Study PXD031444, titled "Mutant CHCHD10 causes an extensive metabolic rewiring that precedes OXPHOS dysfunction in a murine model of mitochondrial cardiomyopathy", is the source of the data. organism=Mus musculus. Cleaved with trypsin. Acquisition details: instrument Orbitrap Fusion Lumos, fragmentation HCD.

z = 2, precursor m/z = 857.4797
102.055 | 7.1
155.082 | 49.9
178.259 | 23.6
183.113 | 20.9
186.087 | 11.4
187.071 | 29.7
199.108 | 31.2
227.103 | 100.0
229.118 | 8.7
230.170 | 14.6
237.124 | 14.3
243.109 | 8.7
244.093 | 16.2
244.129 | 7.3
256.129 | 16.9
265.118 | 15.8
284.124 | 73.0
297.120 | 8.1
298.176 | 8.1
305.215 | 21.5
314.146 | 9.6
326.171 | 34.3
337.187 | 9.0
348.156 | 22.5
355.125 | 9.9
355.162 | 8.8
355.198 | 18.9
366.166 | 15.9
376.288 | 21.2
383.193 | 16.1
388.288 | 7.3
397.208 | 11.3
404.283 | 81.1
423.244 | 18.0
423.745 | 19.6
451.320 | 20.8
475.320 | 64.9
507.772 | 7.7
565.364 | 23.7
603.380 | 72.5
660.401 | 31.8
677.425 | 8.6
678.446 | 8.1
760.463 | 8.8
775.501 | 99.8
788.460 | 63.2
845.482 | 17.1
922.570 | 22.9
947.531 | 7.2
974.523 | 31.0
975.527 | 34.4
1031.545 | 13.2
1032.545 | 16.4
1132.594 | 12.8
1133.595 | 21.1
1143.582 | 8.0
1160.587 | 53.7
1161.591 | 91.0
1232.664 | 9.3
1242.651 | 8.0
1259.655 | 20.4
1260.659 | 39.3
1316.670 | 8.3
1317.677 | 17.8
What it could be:
- TYTIANQFPLNK(+304.21), 0.90
Calculated mass: 1712.9422 Da
Error: +1.5 ppm
Cleavages seen: 7 of 11
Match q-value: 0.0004
Taxon: Mus musculus
Order not fixed by the main ion series: T1-Y2, I4-Q7
Fragment annotation: y1 451.320; y2 565.364; y3 678.446; y4 775.501; y5 922.570; b2 265.118; b3 366.166; b3-H2O 348.156; a2 237.124; intact tag 305.215